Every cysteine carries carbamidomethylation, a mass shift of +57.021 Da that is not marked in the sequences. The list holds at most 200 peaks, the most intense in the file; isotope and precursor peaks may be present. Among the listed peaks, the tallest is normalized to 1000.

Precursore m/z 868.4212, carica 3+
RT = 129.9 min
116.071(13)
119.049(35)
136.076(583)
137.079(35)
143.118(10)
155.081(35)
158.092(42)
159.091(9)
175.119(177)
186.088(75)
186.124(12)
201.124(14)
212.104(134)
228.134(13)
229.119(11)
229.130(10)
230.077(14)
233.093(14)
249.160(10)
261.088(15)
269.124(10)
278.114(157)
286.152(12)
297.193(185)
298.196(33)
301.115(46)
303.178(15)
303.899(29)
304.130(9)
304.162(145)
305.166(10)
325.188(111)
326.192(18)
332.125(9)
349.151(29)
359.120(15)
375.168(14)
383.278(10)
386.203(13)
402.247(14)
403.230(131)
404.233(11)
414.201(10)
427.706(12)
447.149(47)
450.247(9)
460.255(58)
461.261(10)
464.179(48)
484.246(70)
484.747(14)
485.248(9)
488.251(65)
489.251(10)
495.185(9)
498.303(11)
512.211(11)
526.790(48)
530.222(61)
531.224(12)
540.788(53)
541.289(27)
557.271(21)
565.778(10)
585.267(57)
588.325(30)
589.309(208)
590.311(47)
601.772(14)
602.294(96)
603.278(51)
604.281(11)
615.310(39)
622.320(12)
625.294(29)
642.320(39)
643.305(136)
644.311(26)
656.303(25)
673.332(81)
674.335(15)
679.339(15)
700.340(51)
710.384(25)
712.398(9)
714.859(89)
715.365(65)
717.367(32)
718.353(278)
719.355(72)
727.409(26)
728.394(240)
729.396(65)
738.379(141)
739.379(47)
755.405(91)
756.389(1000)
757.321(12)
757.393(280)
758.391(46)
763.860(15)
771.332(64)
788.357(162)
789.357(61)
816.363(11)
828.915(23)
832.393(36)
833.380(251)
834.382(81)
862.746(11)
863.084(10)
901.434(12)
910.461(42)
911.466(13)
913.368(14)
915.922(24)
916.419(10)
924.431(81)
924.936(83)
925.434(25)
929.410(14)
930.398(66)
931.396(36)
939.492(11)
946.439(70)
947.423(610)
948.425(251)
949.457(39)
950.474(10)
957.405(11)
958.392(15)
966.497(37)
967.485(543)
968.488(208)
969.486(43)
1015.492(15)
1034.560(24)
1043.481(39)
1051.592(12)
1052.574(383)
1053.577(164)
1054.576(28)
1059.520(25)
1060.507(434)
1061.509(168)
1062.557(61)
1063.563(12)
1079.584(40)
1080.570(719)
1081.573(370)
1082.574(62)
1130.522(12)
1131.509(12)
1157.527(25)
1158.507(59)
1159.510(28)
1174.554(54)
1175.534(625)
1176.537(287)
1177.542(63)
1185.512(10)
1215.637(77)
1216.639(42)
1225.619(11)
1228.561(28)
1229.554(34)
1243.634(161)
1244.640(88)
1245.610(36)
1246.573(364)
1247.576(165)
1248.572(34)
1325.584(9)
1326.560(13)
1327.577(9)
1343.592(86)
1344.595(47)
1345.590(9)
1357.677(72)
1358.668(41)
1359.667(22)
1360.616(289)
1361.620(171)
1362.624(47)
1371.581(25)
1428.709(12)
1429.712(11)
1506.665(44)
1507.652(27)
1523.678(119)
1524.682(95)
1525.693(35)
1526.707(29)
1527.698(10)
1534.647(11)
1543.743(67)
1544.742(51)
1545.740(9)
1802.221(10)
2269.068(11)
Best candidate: EEDRIIPGGIYNADLNDEWVQ(deam)R
Match probability: 99%
Molecular formula: C113H171N31O40
Taxon: Homo sapiens
Observed mass: 2602.242 Da
Stretches of unproven order: E1-R4, P7-G8
Matched peaks:
mz,ion
136.076,imm Y
137.079,imm Y M+1
155.081,internal-PG
158.092,y1-NH3
159.091,imm W
175.119,y1
186.088,internal-NA
201.124,internal-DL-CO
212.104,internal-PGG
228.134,internal-LN
229.119,internal-DL
230.077,internal-ND
278.114,internal-YN
286.152,y2-H2O
301.115,internal-NAD
304.162,y2
305.166,y2 M+1
325.188,internal-IPGG
326.192,internal-IPGG M+1
349.151,internal-YNA
359.120,internal-NDE
383.278,internal-RII
386.203,y3-NH3
403.230,y3
404.233,y3 M+1
414.201,internal-NADL
464.179,internal-YNAD
484.246,b9²⁺
484.747,b9²⁺ M+1
485.248,b9²⁺ M+2
488.251,internal-PGGIY
489.251,internal-PGGIY M+1
498.303,internal-DRII
512.211,b4-H2O
530.222,b4
531.224,b4 M+1
540.788,b10²⁺
541.289,b10²⁺ M+1
589.309,y4
590.311,y4 M+1
602.294,internal-PGGIYN
615.310,a5
622.320,b11²⁺
625.294,b5-H2O
643.305,b5
644.311,b5 M+1
679.339,b12²⁺
700.340,y5-H2O
714.859,b13²⁺
715.365,b13²⁺ M+1
718.353,y5
719.355,y5 M+1
728.394,a6
729.396,a6 M+1
738.379,b6-H2O
739.379,b6-H2O M+1
756.389,b6
757.393,b6 M+1
758.391,b6 M+2
763.860,b14-NH3²⁺
828.915,b15²⁺
833.380,y6
834.382,y6 M+1
862.746,parent-NH3³⁺
863.084,parent-NH3³⁺ M+1
910.461,b8
911.466,b8 M+1
915.922,y16-NH3²⁺
916.419,y16-NH3²⁺ M+1
924.431,y16²⁺
924.936,y16²⁺ M+1
925.434,y16²⁺ M+2
929.410,y7-H2O
930.398,y7-NH3
931.396,y7-NH3 M+1
939.492,a9
947.423,y7
948.425,y7 M+1
967.485,b9
968.488,b9 M+1
969.486,b9 M+2
1043.481,y8-NH3
1052.574,a10
1053.577,a10 M+1
1054.576,a10 M+2
1060.507,y8
1061.509,y8 M+1
1062.557,b10-H2O
1063.563,b10-H2O M+1
1080.570,b10
1081.573,b10 M+1
1082.574,b10 M+2
1157.527,y9-H2O
1158.507,y9-NH3
1159.510,y9-NH3 M+1
1175.534,y9
1176.537,y9 M+1
1177.542,y9 M+2
1215.637,a11
1216.639,a11 M+1
1225.619,b11-H2O
1228.561,y10-H2O
1229.554,y10-NH3
1243.634,b11
1244.640,b11 M+1
1246.573,y10
1247.576,y10 M+1
1248.572,y10 M+2
1343.592,y11-NH3
1344.595,y11-NH3 M+1
1345.590,y11-NH3 M+2
1357.677,b12
1360.616,y11
1361.620,y11 M+1
1362.624,y11 M+2
1428.709,b13
1429.712,b13 M+1
1523.678,y12
1524.682,y12 M+1
1525.693,y12 M+2
1526.707,y12 M+3
1543.743,b14
1544.742,b14 M+1
1545.740,b14 M+2

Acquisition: In terms of species, the sample is from Homo sapiens. Peptides were produced with trypsin as the protease. Fragmentation used: HCD.